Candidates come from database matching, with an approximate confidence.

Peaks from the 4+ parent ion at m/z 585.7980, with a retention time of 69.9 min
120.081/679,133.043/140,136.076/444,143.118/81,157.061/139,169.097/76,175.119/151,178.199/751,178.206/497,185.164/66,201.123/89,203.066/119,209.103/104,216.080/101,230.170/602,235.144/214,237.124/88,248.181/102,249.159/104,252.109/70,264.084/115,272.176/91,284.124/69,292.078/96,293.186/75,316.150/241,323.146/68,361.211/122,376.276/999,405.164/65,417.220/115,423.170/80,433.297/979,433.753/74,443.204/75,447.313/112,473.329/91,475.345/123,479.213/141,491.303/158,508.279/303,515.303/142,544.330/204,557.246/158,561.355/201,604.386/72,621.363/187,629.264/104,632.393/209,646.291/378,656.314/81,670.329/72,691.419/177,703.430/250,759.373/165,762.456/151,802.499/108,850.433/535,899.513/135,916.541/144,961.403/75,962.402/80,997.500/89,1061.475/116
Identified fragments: y1 at 376.276, y2 at 433.297, imm. F at 120.081, whole tag at 230.170, imm. Y at 136.076, y5 at 703.430, b3 at 316.150, y4 at 632.393, y3-NH3 at 544.330, y3 at 561.355, y7 at 916.541, b4 at 479.213, imm. C(cam) at 133.043, y7-NH3 at 899.513, b2 at 203.066, y6 at 802.499, internal-YVC(+57.02) at 423.170, internal-SFAH at 443.204, internal-AHN at 323.146, internal-C(+57.02)MI at 405.164
Possible sequences:
* SDIYVC(+57.02)MISFAHNVAAQGK(+229.16) (0.99)
Calculated mass: 2339.1605 Da; Share of listed intensity explained: 47%; Backbone bonds with an ion: 10 of 18; Taxon: Mus musculus; Observed mass: 2339.163 Da; Residues whose order the peaks leave open: S1-D2, V5-H12

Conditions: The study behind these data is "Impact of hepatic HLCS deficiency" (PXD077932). Sample species: Mus musculus. The sample: run type: fraction series; material: liver; genotype: Hlcs floxed; time: 24 h fasted; tmt mix: eGFP-injected control and iCre-injected Hlcs liver knockout; fraction: 11. Enzyme used for proteolysis: trypsin. Instrument: Orbitrap Fusion Lumos; fragmentation: HCD.